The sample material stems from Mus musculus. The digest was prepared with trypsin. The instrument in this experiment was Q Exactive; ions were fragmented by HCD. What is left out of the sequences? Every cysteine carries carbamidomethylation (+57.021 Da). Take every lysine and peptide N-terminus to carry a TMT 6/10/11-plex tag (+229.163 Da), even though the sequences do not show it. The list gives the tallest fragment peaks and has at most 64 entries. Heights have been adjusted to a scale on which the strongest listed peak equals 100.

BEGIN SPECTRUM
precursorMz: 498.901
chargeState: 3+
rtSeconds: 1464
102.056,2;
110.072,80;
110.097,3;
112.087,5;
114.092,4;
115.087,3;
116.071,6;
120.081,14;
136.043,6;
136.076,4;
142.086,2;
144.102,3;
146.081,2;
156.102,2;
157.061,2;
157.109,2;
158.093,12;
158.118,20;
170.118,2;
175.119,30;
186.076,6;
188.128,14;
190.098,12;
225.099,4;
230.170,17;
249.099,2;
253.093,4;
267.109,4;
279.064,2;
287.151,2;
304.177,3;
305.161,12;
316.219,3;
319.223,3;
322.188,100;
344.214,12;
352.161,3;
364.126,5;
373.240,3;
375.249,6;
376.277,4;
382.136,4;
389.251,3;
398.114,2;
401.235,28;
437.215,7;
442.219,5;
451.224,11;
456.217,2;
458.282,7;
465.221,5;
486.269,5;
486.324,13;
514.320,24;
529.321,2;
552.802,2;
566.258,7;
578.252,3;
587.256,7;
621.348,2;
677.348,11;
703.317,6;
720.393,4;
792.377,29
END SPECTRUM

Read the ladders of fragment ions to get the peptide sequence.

The precursor sits at m/z 498.901 with charge 3+, so the neutral mass is 1493.681 Da.

From a start of water plus a proton (19.018), the y ions read from the C-terminal end:
y1 175.119: +156.101 = R
y2 322.188: +147.069 = F
y3 437.215: +115.027 = D
y4 566.258: +129.043 = E
y5 703.317: +137.059 = H
From the last y ion to the intact peptide (MH+): 791.37 = a stretch of undetermined residues

Starting from a proton (1.007), the b series reads from the N-terminus:
b1 344.214: +343.207 = N with the terminal +229.16
b2 401.235: +57.021 = G
b3 514.320: +113.085 = L/I
b4 677.348: +163.028 = M(+31.99)
b5 792.377: +115.029 = D

Result: NGLM[Dioxidation]DHEDFR, 1493.677 Da (calculated). Telling L from I takes more than these masses.

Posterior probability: 0.90
Peaks accounted for: 102.056 = E immonium, 110.072 = H immonium, 112.087 = R-NH3 immonium, 120.081 = F immonium, 157.109 = y1-H2O+, 158.093 = y1-NH3+, 175.119 = y1+, 225.099 = int DH-CO, 230.170 = intact tag, 249.099 = int HE-H2O, 253.093 = int DH, 267.109 = int HE, 279.064 = int M[Dioxidation]D, 304.177 = y2-H2O+, 305.161 = y2-NH3+, 316.219 = a1+, 322.188 = y2+, 344.214 = b1+, 352.161 = y5++, 364.126 = int DHE-H2O, 373.240 = a2+, 382.136 = int DHE, 401.235 = b2+, 437.215 = y3+, 456.217 = b6-H2O++, 465.221 = b6++, 486.324 = a3+, 514.320 = b3+, 566.258 = y4+, 578.252 = b8-H2O++, 587.256 = b8++, 677.348 = b4+, 703.317 = y5+, 792.377 = b5+